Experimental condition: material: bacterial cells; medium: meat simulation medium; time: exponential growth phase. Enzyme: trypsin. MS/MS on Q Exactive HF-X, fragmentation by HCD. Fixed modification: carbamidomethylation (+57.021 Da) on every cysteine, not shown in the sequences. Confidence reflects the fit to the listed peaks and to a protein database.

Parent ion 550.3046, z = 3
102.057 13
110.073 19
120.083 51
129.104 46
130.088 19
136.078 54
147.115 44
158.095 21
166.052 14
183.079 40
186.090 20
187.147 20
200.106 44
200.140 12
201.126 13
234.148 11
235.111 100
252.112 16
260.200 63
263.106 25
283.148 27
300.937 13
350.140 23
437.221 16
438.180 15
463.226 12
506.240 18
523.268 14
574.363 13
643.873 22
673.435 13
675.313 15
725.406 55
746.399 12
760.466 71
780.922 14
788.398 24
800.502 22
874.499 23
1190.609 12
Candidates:
* AQYGELIKEEIDLK, probability 90%
Theoretical neutral mass: 1647.8720 Da; Precursor error: +12.1 ppm; Explained intensity: 45%; Protein's organism: Carnobacterium divergens; Order not shown by the fragments: A1-Q2, G4-I7, E9-D12
Fragment assignments: 147.12 y1 | 260.20 y2 | 746.40 y6 | 874.50 y7 | 643.87 y11++ | 725.41 y12++ | 200.11 b2 | 129.10 y1-H2O | 130.09 y1-NH3 | 780.92 y13-NH3++ | 183.08 b2-NH3 | 350.14 internal-YGE | 463.23 internal-YGEL | 102.06 Imm-E | 136.08 Imm-Y